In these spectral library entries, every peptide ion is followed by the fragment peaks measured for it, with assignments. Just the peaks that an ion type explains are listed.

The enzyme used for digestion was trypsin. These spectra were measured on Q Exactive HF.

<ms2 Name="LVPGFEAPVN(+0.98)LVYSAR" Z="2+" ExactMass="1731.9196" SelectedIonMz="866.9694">
<mz>136.076 155.081 175.119 177.102 185.165 205.097 277.118 302.150 348.155 431.192 496.252 502.230 708.404 760.890 823.431 1019.552 1090.590 1201.622 1219.632 1366.703 1423.721 1520.775</mz>
<intensity>38 142 98 11 25 11 42 144 25 165 31 111 148 44 50 1000 344 12 155 42 120 87</intensity>
<label>"immonium Y" "PG internal" "y1" "GF-CO internal" "a2" "GF internal" "FE internal" "PGF internal" "FEA internal" "PGFE internal" "y4" "PGFEA internal" "y6" "y14 2+" "y7" "y9" "y10" "y11-H2O" "y11" "y12" "y13" "y14"</label>
</ms2>
How sure: near certain, 99%